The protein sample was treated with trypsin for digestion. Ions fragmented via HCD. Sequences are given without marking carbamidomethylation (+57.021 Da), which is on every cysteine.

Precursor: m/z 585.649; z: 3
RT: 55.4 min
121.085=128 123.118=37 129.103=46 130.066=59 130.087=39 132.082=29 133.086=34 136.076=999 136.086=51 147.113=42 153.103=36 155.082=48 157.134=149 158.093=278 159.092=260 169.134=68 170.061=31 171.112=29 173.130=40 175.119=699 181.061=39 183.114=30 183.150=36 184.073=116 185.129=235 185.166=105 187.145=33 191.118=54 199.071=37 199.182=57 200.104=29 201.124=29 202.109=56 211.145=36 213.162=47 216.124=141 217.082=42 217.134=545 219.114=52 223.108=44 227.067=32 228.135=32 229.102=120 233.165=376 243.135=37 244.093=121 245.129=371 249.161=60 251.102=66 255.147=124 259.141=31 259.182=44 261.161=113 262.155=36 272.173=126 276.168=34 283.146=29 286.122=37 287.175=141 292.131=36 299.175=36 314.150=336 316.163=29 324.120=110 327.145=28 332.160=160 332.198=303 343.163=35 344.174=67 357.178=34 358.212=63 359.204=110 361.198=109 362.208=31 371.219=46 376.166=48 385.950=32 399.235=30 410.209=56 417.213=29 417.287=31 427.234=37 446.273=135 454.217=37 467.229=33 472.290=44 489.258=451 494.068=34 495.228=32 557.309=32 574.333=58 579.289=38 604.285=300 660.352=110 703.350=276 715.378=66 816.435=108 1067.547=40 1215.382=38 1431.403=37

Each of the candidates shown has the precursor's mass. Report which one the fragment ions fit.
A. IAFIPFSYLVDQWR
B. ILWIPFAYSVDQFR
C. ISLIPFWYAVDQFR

Option A: IAFIPFSYLVDQWR.

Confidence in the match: firm, 99%
Labelled peaks: immonium Y at 136.076 | a2 at 157.134 | y1-17 at 158.093 | immonium W at 159.092 | y1 at 175.119 | internal IP-28 at 183.150 | b2 at 185.129 | internal LV-28 at 185.166 | internal AF-28 at 191.118 | internal IP at 211.145 | internal LV at 213.162 | internal AF at 219.114 | internal SY-28 at 223.108 | internal FI-28 at 233.165 | internal DQ at 244.093 | y3^2+ at 245.129 | internal SY at 251.102 | internal FI at 261.161 | internal PFS-18 at 314.150 | internal PFS at 332.160 | b3 at 332.198 | internal VDQ at 343.163 | y2-17 at 344.174 | internal FIP at 358.212 | y2 at 361.198 | y3 at 489.258 | internal PFSY at 495.228 | y4 at 604.285 | y5 at 703.350 | y6 at 816.435